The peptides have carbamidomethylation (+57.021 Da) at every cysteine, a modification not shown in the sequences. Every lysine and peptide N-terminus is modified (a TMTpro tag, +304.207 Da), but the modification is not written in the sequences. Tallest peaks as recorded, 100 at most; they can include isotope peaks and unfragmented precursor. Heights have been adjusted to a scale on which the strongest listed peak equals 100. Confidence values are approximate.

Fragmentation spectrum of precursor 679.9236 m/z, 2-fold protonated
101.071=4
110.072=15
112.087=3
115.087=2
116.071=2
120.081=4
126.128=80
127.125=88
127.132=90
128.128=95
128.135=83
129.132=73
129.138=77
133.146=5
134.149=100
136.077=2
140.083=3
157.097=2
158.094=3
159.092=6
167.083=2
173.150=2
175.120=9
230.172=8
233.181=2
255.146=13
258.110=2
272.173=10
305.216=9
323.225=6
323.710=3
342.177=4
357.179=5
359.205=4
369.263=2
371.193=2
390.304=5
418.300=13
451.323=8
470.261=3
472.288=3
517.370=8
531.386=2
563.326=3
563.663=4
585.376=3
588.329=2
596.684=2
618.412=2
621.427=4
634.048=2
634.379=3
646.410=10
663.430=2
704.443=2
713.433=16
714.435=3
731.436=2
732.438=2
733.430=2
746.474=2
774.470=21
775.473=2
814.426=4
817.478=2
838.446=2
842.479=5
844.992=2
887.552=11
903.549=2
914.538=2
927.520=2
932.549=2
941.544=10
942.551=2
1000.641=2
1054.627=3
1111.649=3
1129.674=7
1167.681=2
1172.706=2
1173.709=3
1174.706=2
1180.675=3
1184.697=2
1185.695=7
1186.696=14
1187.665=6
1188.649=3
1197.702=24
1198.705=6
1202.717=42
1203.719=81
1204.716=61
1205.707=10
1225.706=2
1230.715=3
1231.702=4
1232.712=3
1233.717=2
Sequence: LVEQLLSPR (firm, 99%)
Monoisotopic mass: 1357.8254 Da
Explained intensity: 68%
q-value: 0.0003
Protein match: Septin (Gm49601, A0A338P6R8)
Residues: 11-19
Organism: Mus musculus
Measured neutral mass: 1357.833 Da
Annotation: 175.120 y1 | 272.173 y2 | 359.205 y3 | 472.288 y4 | 585.376 y5 | 713.433 y6 | 842.479 y7 | 941.544 y8 | 418.300 b1 | 517.370 b2 | 646.410 b3 | 774.470 b4 | 887.552 b5 | 1000.641 b6 | 158.094 y1-NH3 | 255.146 y2-NH3 | 342.177 y3-NH3 | 390.304 a1 | 618.412 a3 | 746.474 a4 | 357.179 VEQ internal | 371.193 EQL internal | 470.261 VEQL internal | 101.071 Q immonium | 112.087 R-NH3 immonium | 305.216 intact tag | 126.128 reporter | 127.125 reporter | 127.132 reporter | 128.128 reporter | 128.135 reporter | 129.132 reporter | 129.138 reporter | 133.146 reporter | 134.149 reporter | 714.435 y6 iso1 | 775.473 b4 iso1 | 942.551 y8 iso1

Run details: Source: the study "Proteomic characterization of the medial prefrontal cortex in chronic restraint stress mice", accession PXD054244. Biological source: Mus musculus. Sample conditions: material: medial prefrontal cortex. The enzyme used for digestion was trypsin. Mass spectrometer: Orbitrap Fusion Lumos.